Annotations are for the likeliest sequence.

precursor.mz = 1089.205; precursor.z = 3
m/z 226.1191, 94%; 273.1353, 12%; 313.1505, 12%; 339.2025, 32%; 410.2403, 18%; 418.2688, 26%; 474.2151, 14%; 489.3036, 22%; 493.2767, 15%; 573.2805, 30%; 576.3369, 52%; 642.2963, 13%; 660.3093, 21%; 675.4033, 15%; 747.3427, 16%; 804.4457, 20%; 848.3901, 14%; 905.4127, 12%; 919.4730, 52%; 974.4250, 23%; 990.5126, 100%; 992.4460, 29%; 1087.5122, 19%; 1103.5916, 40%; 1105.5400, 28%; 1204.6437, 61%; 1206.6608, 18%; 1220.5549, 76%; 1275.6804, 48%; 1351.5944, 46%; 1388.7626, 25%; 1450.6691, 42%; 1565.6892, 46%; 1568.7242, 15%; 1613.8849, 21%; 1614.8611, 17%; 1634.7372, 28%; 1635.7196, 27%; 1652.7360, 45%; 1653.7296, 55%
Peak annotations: none made
Rank 1: not identified
Neutral mass: 3264.593 Da

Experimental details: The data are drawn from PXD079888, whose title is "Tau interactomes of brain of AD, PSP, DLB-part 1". The origin of the sample is Homo sapiens. Misfolded tau aggregates were immunoprecipitated from postmortem brain of patients with Alzheimer's disease, progressive supranuclear palsy and dementia with Lewy bodies to compare disease-specific tau interactomes. PBS-soluble and sarkosyl-soluble brain fractions were pulled down with the misfolded-tau antibody T18 and quantified by label-free LC-MS/MS, with each sample injected twice. Experimental condition: material: postmortem brain; clinical group: dementia with Lewy bodies; treatment: pull-down with T18 anti-misfolded tau antibody. The peptides result from digestion with trypsin. Peptides were fragmented with HCD and the spectra were recorded on Q Exactive.